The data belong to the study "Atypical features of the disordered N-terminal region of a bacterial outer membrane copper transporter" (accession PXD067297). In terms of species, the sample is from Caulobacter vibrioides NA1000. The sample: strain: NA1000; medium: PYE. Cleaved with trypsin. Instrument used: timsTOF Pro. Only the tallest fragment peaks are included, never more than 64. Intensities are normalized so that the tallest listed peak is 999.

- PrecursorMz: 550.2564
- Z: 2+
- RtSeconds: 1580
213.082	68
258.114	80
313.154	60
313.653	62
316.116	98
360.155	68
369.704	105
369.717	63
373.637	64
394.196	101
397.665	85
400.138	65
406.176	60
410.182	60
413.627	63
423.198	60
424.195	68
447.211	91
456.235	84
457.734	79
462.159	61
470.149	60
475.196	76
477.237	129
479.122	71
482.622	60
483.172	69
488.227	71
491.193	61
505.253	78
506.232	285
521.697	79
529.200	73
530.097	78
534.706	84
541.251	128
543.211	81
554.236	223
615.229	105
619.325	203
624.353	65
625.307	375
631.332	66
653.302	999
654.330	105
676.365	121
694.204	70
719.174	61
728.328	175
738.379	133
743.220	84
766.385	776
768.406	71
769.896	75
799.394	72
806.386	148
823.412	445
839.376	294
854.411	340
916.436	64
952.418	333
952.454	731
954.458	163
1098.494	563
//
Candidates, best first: {"FPDHGVIGEE": "99%"}
Modified residues: none
Precursor mass error: +0.1 ppm
Backbone bonds with an ion: 6 of 9
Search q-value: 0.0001
Organism: Caulobacter vibrioides
Residues the ladder does not order: F1-D3, H4-G5
What each peak is: 316.116 y3-H2O, 360.155 b3, 447.211 y4, 506.232 int. PDHGV, 541.251 precursor-H2O^2+, 554.236 b5, 619.325 int. PDHGVI, 625.307 a6, 653.302 b6, 766.385 b7, 823.412 b8, 952.454 b9